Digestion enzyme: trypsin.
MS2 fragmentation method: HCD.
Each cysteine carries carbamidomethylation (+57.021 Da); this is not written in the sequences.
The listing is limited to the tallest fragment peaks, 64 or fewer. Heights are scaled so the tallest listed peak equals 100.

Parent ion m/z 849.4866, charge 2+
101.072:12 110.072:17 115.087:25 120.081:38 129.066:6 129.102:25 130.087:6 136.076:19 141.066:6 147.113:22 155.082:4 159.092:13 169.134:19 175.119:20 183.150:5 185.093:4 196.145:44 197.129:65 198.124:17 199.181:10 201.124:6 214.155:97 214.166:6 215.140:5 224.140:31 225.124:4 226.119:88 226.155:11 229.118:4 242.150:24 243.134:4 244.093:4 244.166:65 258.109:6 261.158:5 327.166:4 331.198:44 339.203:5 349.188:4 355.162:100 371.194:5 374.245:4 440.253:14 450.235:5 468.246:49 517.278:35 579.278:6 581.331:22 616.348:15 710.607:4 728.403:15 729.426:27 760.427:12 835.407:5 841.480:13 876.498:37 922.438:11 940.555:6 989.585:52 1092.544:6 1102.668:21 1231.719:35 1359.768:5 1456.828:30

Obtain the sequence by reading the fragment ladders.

A neutral mass of 1696.959 Da follows from the precursor at m/z 849.4866 with charge 2+.

Starting from water plus a proton (19.018), the y series reads from the C-terminus:
y1 147.113: +128.095 = K
y2 244.166: +97.053 = P
y3 331.198: +87.032 = S
y4 517.278: +186.080 = W
y5 616.348: +99.070 = V
y6 729.426: +113.078 = L/I
y7 876.498: +147.072 = F
y8 989.585: +113.087 = L/I
y9 1102.668: +113.083 = L/I
y10 1231.719: +129.051 = E
y11 1359.768: +128.049 = Q
y12 1456.828: +97.060 = P
Last y ion to MH+: 241.14 = a gap, perhaps L/I + Q

b-ion series, N-terminus onward, starting at 1.007 (a proton):
b2 242.150: +241.143 = a gap, perhaps L/I + Q
b3 339.203: +97.053 = P

Result: [241.143 Da]PQELLFLVWSPK, incomplete where a mass is shown. L stands for leucine or isoleucine, which have the same mass.

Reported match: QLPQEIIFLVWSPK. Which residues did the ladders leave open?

241.143: QL, 241.143 by calculation
Its calculated mass is 1696.955 Da, and the precursor gives 1696.959.

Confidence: confident
Marked peaks:
| m/z | ion |
|---|---|
| 147.11 | y1 |
| 244.17 | y2 |
| 331.20 | y3 |
| 517.28 | y4 |
| 616.35 | y5 |
| 729.43 | y6 |
| 876.50 | y7 |
| 989.59 | y8 |
| 1102.67 | y9 |
| 1231.72 | y10 |
| 1359.77 | y11 |
| 1456.83 | y12 |
| 242.15 | b2 |
| 339.20 | b3 |
| 129.10 | y1-H2O |
| 130.09 | y1-NH3 |
| 226.16 | y2-H2O |
| 224.14 | b2-H2O |
| 225.12 | b2-NH3 |
| 450.24 | b4-NH3 |
| 579.28 | b5-NH3 |
| 101.07 | a1 |
| 214.16 | a2 |
| 185.09 | internal-SP |
| 198.12 | internal-PQ-CO |
| 215.14 | internal-EI-CO |
| 226.12 | internal-PQ |
| 243.13 | internal-EI |
| 258.11 | internal-QE |
| 261.16 | internal-IF |
| 355.16 | internal-PQE |
| 371.19 | internal-QEI |
| 374.25 | internal-IIF |
| 468.25 | internal-LPQE |
| 581.33 | internal-PQEII |
| 728.40 | internal-PQEIIF |
| 120.08 | F immonium |
| 159.09 | W immonium |